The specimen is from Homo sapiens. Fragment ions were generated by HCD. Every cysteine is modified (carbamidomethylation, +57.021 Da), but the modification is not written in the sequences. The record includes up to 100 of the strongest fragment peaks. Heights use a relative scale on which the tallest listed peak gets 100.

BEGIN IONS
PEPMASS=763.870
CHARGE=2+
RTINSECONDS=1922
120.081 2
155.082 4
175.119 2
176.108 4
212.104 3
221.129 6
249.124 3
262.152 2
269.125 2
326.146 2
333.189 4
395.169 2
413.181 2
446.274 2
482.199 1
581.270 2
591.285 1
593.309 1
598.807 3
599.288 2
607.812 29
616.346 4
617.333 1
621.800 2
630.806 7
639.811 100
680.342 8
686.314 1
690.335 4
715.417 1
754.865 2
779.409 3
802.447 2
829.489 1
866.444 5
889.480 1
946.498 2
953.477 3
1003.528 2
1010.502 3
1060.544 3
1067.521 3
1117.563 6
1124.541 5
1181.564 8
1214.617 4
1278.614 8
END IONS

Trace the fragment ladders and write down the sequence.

Precursor: m/z 763.870; charge: 2+; neutral mass: 1525.725 Da.

y ladder, starting at 19.018 for water plus a proton, read from the C-terminus:
y1 175.119: +156.101 = R
y2 262.152: +87.033 = S
y3 333.189: +71.037 = A
y4 446.274: +113.085 = L/I
y5 593.309: +147.035 = M(+15.99)
y6 680.342: +87.033 = S
y7 779.409: +99.067 = V
y8 866.444: +87.035 = S
y9 953.477: +87.033 = S
y10 1010.502: +57.025 = G
y11 1067.521: +57.019 = G
y12 1124.541: +57.020 = G
y13 1181.564: +57.023 = G
y14 1278.614: +97.050 = P
Whole peptide (MH+) minus the last y ion: 248.12 = a gap that could be F + T

Putting the steps together: [248.12 Da]PGGGGSSVSM[Oxidation]LASR. This is not a full sequence. Each L may be isoleucine.

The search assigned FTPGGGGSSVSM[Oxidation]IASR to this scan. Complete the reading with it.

FT accounts for the 248.12 gap (calc. 248.116).
The peptide's calculated mass is 1525.719 Da.

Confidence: almost certain, 99%
Fragment ions: imm F at 120.081, int(PG) at 155.082, y1 at 175.119, int(PGG) at 212.104, a2 at 221.129, b2 at 249.124, y2 at 262.152, int(PGGG) at 269.125, int(PGGGG) at 326.146, y3 at 333.189, int(PGGGGS) at 413.181, y4 at 446.274, y13++ at 591.285, y5 at 593.309, y14-CH4SO++ at 607.812, y6-CH4SO at 616.346, y14-H2O++ at 630.806, y14++ at 639.811, y6 at 680.342, y15++ at 690.335, y7-CH4SO at 715.417, p-H2O++ at 754.865, y7 at 779.409, y8-CH4SO at 802.447, y8 at 866.444, y9-CH4SO at 889.480, y10-CH4SO at 946.498, y9 at 953.477, y10 at 1010.502, y12-CH4SO at 1060.544, y11 at 1067.521, y13-CH4SO at 1117.563, y12 at 1124.541, y13 at 1181.564, y14-CH4SO at 1214.617, y14 at 1278.614